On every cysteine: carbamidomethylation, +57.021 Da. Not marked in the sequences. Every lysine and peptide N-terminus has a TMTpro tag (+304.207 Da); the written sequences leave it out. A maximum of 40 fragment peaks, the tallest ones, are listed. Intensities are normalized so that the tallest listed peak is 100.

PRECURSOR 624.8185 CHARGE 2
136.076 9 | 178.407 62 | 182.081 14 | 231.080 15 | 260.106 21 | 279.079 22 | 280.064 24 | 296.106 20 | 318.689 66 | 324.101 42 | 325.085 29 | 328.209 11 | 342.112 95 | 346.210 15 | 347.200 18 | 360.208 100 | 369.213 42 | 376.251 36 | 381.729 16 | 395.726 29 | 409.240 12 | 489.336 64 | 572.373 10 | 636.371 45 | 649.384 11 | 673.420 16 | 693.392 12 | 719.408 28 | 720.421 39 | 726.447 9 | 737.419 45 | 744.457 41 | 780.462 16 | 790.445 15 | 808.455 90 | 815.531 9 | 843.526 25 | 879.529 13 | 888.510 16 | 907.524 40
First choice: ALM(ox)TAVCY - 99%
Chemical formula: C48[13C]7H90N10[15N]2O16S2 | Calculated mass: 1247.6215 Da | Precursor mass error: +0.8 ppm | Bonds covered: 7 of 7 | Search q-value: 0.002 | Neutral mass: 1247.622 Da
Peak assignments: 182.08 -> y1, 342.11 -> y2, 376.25 -> b1, 489.34 -> b2, 636.37 -> b3, 737.42 -> b4, 808.46 -> b5, 907.52 -> b6, 324.10 -> y2-18, 572.37 -> b3-64, 673.42 -> b4-64, 719.41 -> b4-18, 744.46 -> b5-64, 790.45 -> b5-18, 843.53 -> b6-64, 780.46 -> a5, 879.53 -> a6, 136.08 -> immonium Y

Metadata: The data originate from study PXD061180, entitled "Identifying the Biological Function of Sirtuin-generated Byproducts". The sample is from Homo sapiens. Conditions of this sample: strain: HCT116; material: cell lysate; extract: soluble fraction after 48-58 °C heat gradient; multiplexed treatments: water control, O-acetyl-ADP-ribose, ADP-ribose, nicotinamide, NAD, AMP (1 mM each). Enzyme used for proteolysis: trypsin. Instrument: Orbitrap Fusion Lumos (fragmentation by HCD).